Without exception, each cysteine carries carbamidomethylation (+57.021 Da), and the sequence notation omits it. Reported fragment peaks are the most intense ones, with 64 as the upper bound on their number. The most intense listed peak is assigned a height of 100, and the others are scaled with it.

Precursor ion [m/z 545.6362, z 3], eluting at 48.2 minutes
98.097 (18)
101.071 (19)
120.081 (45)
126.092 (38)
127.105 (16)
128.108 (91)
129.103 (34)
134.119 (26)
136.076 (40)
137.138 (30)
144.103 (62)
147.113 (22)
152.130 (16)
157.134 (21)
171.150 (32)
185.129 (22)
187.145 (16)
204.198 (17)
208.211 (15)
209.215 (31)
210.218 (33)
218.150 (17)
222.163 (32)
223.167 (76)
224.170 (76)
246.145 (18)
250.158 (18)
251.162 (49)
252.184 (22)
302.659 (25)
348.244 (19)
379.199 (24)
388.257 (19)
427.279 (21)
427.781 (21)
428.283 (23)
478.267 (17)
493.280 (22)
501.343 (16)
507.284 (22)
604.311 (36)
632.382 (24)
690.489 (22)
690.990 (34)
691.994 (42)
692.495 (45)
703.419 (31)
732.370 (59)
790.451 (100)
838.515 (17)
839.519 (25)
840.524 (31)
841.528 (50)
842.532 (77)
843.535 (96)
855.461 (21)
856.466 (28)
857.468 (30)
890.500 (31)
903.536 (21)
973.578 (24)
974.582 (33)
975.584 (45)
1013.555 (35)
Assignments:
147.113  y1 +K
388.257  y3 +LQ
501.343  y4 +I
632.382  y5 +M
703.419  y6 +A
790.451  y7 +S
903.536  y8 +L
379.199  b3 +KYS
604.311  b5 +PQ
302.659  b5(2+)
732.370  b6 +Q
129.103  y1-H2O
101.071  Imm-Q
136.076  Imm-Y
Match: KYSPQQLSAMILQK - 99%
Modifications: none
Chemical formula: C73H123N19O21S
Theoretical neutral mass: 1633.8862 Da
Cleavages seen: 9 of 13
Order not fixed by the main ion series: K1-S3, P4-Q5, L12-Q13

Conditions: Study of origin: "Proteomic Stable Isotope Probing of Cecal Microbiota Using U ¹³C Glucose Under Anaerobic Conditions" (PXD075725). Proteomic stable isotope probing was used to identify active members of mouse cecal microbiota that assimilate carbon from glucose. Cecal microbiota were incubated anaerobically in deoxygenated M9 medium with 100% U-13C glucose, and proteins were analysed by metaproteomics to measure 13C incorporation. Sample details: organism: mouse cecal microbiota; treatment: 100% U-13C glucose labelling; medium: deoxygenated M9 medium with 0.3 g/L sodium thioglycolate; setting: anaerobic incubation. Proteins were subjected to digestion with trypsin. The measurements used Orbitrap Fusion Lumos as the mass spectrometer and HCD for fragmentation.